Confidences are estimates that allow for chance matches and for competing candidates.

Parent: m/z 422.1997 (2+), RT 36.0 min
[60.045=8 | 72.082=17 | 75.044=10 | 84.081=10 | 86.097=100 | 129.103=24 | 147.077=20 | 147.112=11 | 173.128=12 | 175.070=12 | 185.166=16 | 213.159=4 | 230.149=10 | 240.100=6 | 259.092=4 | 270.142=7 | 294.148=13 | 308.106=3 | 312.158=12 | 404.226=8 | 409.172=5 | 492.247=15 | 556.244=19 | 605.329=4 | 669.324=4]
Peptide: SSIFDM[Oxidation]K
Confidence: 0.99
Formula: C36H58N8O13S | Error: +0.5 ppm | Intensity explained: 70% | Backbone bonds with an ion: 5 of 6 | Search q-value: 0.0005 | Protein match: Glyceraldehyde-3-phosphate dehydrogenase (PF3D7_1462800, Q8IKK7) | Taxon: Plasmodium falciparum | Observed mass: 842.385 Da | Residues whose order the peaks leave open: none
Peak identities: a1 = 60.045; imm. K-NH3 = 84.081; imm. L/I = 86.097; y1-H2O = 129.103; a2 = 147.077; y1 = 147.112; b2 = 175.070; y2-CH4SO = 230.149; b3-H2O = 270.142; y2 = 294.148; y3 = 409.172; y4 = 556.244; y5-CH4SO = 605.329; y5 = 669.324

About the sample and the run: Biological source: Plasmodium falciparum 3D7. The proteins underwent trypsin digestion. Acquisition details: instrument Q Exactive HF-X, fragmentation HCD.